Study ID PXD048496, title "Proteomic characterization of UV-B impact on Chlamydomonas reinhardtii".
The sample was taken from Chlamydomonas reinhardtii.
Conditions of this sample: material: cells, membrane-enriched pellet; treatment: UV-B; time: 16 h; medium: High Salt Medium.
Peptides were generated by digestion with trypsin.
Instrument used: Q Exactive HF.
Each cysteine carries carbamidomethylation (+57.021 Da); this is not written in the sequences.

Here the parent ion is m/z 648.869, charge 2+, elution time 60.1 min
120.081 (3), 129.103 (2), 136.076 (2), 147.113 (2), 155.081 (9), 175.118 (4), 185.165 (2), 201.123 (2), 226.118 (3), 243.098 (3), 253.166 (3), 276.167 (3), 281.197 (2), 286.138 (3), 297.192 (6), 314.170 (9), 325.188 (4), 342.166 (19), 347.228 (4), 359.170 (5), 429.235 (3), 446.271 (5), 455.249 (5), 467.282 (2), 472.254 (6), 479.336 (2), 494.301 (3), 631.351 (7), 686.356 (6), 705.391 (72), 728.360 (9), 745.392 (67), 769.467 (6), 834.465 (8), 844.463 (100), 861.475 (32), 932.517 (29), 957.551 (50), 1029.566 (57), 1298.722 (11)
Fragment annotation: 120.08 -> imm F | 129.10 -> y1-H2O | 147.11 -> y1 | 155.08 -> b2 | 201.12 -> int LS | 226.12 -> int PAG | 325.19 -> int PAGV | 347.23 -> y3 | 359.17 -> int PNF | 472.25 -> int PNFL | 494.30 -> y4 | 705.39 -> y6 | 844.46 -> y8-NH3 | 861.48 -> y8 | 932.52 -> y9 | 1029.57 -> y10
Top candidate: GPIPAGVPNFLSK, 99%
Mods: none | Calculated mass: 1295.7238 Da | Bonds covered: 8 of 12 | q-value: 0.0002 | Protein: FAS1 domain-containing protein (CHLRE_09g394200v5, A0A2K3DDA0) | Taxon: Chlamydomonas reinhardtii | Measured neutral mass: 1295.723 Da